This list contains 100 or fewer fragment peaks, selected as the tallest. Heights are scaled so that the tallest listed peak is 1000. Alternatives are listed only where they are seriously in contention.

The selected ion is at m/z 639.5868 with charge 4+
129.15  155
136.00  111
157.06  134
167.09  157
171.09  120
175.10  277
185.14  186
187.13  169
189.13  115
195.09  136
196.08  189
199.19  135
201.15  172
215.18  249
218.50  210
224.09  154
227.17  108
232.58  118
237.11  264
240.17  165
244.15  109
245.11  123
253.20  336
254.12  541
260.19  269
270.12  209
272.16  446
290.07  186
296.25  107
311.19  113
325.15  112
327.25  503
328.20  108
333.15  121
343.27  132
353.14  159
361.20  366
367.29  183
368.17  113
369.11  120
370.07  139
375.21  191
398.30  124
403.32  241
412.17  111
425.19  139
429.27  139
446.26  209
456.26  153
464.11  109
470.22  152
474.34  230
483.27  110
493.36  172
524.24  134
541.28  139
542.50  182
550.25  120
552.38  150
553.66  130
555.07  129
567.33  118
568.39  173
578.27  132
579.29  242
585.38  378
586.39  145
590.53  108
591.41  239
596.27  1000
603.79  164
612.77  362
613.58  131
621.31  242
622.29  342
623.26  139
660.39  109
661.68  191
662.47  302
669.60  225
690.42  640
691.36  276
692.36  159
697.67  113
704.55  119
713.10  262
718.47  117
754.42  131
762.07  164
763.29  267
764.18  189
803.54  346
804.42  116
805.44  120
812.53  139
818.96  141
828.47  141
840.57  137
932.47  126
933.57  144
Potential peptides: {"IRPPPELETSLTERPSS[Phospho]PSLLR": 0.65, "IRPPPELETSLTERPSSPS[Phospho]LLR": 0.15, "IRPPPELETSLTERPS[Phospho]SPSLLR": 0.10}
Protein's organism: Mus musculus
Precursor neutral mass: 2554.318 Da
Ion assignments (top candidate): 175.10 is y1 | 253.20 is b2-NH3 | 270.12 is b2 or y2-H2O | 367.29 is b3 | 585.38 is y5 | 586.39 is y5 13C | 612.77 is y11-H3PO4 2+ | 690.42 is b6 | 691.36 is b6 13C | 718.47 is y12 2+ | 803.54 is b7 | 804.42 is b7 13C | 812.53 is y14 2+ | 932.47 is b8 | 933.57 is y16 2+

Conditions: Sample species: Mus musculus. Instrument = Orbitrap Fusion Lumos. Low-resolution MS/MS; allow 0.5 m/z on fragment masses.